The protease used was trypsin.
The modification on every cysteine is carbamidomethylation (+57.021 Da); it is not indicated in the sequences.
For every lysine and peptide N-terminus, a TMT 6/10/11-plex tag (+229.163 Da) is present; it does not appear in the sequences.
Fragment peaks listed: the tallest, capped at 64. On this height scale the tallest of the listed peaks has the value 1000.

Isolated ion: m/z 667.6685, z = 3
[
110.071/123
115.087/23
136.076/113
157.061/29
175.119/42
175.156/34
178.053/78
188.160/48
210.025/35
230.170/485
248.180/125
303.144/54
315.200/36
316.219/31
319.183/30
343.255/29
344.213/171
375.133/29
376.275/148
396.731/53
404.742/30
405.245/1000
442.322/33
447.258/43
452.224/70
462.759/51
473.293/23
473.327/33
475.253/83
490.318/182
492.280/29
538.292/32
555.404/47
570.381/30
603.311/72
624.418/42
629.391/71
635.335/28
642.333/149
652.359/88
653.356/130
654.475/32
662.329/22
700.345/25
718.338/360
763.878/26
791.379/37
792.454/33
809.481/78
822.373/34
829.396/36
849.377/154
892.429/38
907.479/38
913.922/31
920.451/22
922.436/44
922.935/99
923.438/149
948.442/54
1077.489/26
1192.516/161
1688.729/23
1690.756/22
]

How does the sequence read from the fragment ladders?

Precursor m/z 667.6685, charge 3+, neutral mass 1999.984 Da.

y series, C-terminal residue first, counted from water plus a proton (19.018):
y1 376.275: +357.257 = K(+229.16)
y2 490.318: +114.043 = N
y4 809.481: +319.163 = tentatively R + Y, order unknown
From the last y ion up to MH+: 1191.51 = a stretch of undetermined residues

Reading from the N-terminal end, the b series starts at a proton (1.007):
b1 344.213: +343.206 = N with the terminal +229.16
b2 475.253: +131.040 = M
b3 603.311: +128.058 = Q
b4 718.338: +115.027 = D
b5 849.377: +131.039 = M
b6 948.442: +99.065 = V
b7 1077.489: +129.047 = E
b8 1192.516: +115.027 = D

Putting the steps together: NMQDMVED<319.163>NK. This is not a full sequence.

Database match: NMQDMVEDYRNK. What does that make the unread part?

319.163: YR, 319.164 by calculation
Whole peptide: calculated 1999.986 Da, measured 1999.984.

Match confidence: 99%
Explained peaks:
ion	m/z
y4++	405.245
tag ion	230.170
b4	718.338
y2	490.318
b1	344.213
b8	1192.516
b5	849.377
y8++	642.333
y1	376.275
immonium Y	136.076
b2	475.253
y4	809.481
b3	603.311
y3-NH3	629.391
b6	948.442
y4-NH3++	396.731
y5++	462.759
a2	447.258
y5-NH3	907.479
y11++	829.396
y3-NH3++	315.200
y4-NH3	792.454
a1	316.219
internal MQD	375.133
b7	1077.489
y10++	763.878
y2-NH3	473.293
a6	920.451
Probable second peptide in the scan: IVLVETSHTGNMGSVAR, 3+, precursor 667.37. Ions: y1 175.119, b2 442.322, b3 555.404, b4 654.475, y8 791.379, y9 892.429